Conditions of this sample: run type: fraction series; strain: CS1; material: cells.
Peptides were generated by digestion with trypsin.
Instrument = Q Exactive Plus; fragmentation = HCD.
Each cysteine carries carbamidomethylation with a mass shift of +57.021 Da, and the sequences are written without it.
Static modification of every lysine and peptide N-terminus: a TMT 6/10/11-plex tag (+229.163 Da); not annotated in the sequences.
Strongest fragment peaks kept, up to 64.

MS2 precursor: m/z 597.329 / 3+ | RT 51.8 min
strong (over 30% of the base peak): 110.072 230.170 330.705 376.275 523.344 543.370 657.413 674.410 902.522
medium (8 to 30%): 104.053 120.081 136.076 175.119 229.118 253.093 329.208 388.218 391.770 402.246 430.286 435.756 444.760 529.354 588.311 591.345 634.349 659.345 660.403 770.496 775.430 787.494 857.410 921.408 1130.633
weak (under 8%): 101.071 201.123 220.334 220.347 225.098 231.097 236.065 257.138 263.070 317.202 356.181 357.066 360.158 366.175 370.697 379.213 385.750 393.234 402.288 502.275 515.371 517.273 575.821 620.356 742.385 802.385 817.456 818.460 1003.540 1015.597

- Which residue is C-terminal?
  R = arginine.

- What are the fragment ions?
  y1 +R 175.119, y3 +QV 402.246, y4 +D 517.273, y5 +A 588.311, y6 +A 659.345, y8 +DM[Oxidation] 921.408, b1 +S 317.202, b2 +I 430.286, b3 +V 529.354, b4 +Q 657.413, b5 +L 770.496, y7-CH4SO 742.385, y8-CH4SO 857.410, a2 402.288, Imm-Q 101.071, Imm-M 104.053, tag ion 230.170

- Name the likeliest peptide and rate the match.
  - SIVQLVDM[Oxidation]AADQVR | 0.99

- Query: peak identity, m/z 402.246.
  The signal at m/z 402.246 corresponds to y3, namely the last 3 residues (QVR), charge 1+.

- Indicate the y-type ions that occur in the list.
  y1, y3, y4, y5, y6 and y8.